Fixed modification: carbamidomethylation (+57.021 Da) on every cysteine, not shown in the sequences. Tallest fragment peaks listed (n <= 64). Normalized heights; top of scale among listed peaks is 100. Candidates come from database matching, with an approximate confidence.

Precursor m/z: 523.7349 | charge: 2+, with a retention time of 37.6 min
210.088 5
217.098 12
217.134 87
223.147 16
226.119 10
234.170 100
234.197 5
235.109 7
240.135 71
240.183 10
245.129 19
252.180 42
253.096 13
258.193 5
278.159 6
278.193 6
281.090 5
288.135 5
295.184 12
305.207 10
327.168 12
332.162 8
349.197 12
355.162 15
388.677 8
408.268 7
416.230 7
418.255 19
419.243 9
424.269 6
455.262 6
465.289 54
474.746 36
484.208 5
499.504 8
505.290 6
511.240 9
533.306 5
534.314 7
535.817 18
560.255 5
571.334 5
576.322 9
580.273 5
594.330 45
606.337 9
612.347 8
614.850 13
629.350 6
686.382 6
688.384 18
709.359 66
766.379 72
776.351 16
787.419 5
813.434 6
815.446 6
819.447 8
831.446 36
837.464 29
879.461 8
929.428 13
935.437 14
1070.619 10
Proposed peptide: S[Phospho]LGDEGLNR[Label:13C(6)]
P(correct): 99%
Mods: phosphorylation on S1 and a heavy SILAC label on R9 | Precursor error: +1.5 ppm | Matched intensity: 38% | Protein: 1-phosphatidylinositol 4,5-bisphosphate phosphodiesterase beta-3 (PLCB3, Q01970) | Protein positions: 537-545 | Organism: Homo sapiens | Measured neutral mass: 1045.455 Da
Ions assigned: b3-H3PO4 = 240.135 | a2 = 253.096 | y2-NH3 = 278.159 | b2 = 281.090 | y2 = 295.184 | b4-H3PO4 = 355.162 | y3 = 408.268 | y4 = 465.289 | p-H3PO4²⁺ = 474.746 | b5-H3PO4 = 484.208 | y5-H2O = 576.322 | y5 = 594.330 | y6 = 709.359 | y7 = 766.379 | y8 = 879.461

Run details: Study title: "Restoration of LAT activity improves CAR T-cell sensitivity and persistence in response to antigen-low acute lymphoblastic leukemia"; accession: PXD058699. The analysed material came from Homo sapiens. Proteins were cut into peptides with trypsin. The fragmentation method was HCD, and the measurements were made on Q Exactive HF-X.